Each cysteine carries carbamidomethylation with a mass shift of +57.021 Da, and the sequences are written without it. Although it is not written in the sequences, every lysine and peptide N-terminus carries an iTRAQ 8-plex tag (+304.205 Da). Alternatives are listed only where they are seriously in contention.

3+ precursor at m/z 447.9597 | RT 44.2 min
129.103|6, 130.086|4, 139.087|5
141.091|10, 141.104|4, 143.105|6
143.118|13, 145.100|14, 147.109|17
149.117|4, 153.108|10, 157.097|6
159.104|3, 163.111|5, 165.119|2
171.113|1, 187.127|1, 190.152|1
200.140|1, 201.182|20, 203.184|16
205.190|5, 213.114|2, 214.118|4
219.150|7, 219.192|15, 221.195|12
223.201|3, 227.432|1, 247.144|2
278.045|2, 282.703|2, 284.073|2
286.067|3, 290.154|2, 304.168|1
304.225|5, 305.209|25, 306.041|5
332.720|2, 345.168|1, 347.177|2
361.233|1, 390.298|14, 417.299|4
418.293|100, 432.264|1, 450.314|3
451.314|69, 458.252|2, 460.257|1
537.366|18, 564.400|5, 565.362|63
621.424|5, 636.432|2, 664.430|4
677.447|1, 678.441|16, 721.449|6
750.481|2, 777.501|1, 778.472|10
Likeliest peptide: IFVGGIK (uncertain, 40%) / LFVGGIK (uncertain, 40%) / LFVGGLK (outside chance, 20%)
Precursor neutral mass: 1340.857 Da
Peak assignments under the best match: internal VG-CO at 129.10 | internal GI-CO at 143.12 | internal VG at 157.10 | internal GI at 171.11 | internal VGG at 214.12 | internal FV-CO at 219.15 | internal FV at 247.14 | y_2 2+ at 282.70 | intact tag at 305.21 | a_1 at 390.30 | b_1 at 418.29 | y_1 at 451.31 | a_2 at 537.37 | y_2 at 564.40 | b_2 at 565.36 | y_3 at 621.42 | a_3 at 636.43 | b_3 at 664.43 | y_4 at 678.44 | b_4 at 721.45 | a_5 at 750.48 | y_5 at 777.50 | b_5 at 778.47

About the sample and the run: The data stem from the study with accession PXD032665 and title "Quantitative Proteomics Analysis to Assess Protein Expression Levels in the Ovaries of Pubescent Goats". The sample was obtained from Capra hircus. Conditions of this sample: strain: Anhui white goat; material: ovary; itraq mix: prepubertal and pubertal ovaries. Protease: trypsin. The mass spectrometer used for acquisition was Q Exactive HF.